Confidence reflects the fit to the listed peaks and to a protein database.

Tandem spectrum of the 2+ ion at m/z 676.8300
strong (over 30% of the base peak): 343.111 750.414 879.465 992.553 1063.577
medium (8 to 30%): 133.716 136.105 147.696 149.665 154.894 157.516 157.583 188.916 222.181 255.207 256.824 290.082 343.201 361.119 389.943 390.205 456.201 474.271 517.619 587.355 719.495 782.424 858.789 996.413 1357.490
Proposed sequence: EC[Carbamidomethyl]AIEYLK[Succinyl]AR
Certainty: 99%
Calculated monoisotopic mass: 1351.6442 Da; Error: +0.9 ppm; Bonds covered: 6 of 9; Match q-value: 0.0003; From protein: Mitochondrial outer membrane protein OM14 (OM14, P38325); Protein positions: 28-37; Order taken from the database: E1-C2, K8-R10
Peak identities: {"y6": 879.47, "y8": 1063.58, "y5": 750.41, "y7": 992.55, "b3-18": 343.11, "b3": 361.12, "b2": 290.08, "y3": 474.27, "y4": 587.36, "b4-18": 456.20}

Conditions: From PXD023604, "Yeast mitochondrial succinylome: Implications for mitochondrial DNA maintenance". The sample is from Saccharomyces cerevisiae. Digestion: trypsin. Instrument used: LTQ Orbitrap Elite. Fragmentation used: HCD.